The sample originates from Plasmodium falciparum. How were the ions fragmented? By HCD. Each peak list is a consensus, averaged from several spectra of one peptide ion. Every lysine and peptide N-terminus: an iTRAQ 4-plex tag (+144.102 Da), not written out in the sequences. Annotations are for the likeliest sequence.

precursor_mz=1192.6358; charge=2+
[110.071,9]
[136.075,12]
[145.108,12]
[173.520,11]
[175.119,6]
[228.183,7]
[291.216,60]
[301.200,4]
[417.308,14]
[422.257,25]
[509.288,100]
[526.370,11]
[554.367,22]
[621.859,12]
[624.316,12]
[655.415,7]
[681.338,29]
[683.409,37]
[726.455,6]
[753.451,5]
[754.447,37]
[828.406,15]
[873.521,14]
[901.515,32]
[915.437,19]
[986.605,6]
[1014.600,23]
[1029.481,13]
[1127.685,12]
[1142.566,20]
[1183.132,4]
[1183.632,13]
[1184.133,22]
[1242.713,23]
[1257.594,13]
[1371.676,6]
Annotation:
- imm(H), 110.071
- whole tag, 145.108
- y1, 291.216
- b1, 417.308
- y2, 422.257
- y3, 509.288
- a2, 526.370
- b2, 554.367
- b8^2+, 621.859
- y4, 624.316
- a3, 655.415
- y5, 681.338
- b3, 683.409
- a4, 726.455
- b4, 754.447
- y6, 828.406
- a5, 873.521
- b5, 901.515
- y7, 915.437
- a6, 986.605
- b6, 1014.600
- y8, 1029.481
- b7, 1127.685
- y9, 1142.566
- parent-H2O^2+, 1183.632
- parent-NH3^2+, 1184.133
- b8, 1242.713
- y10, 1257.594
Peptide call: KHEAFLLDLNSFGDSMK (high)
Molecular formula: C99[13C]9H170N25[15N]3O30S; Cleavages seen: 16 of 16; Stretches of unproven order: none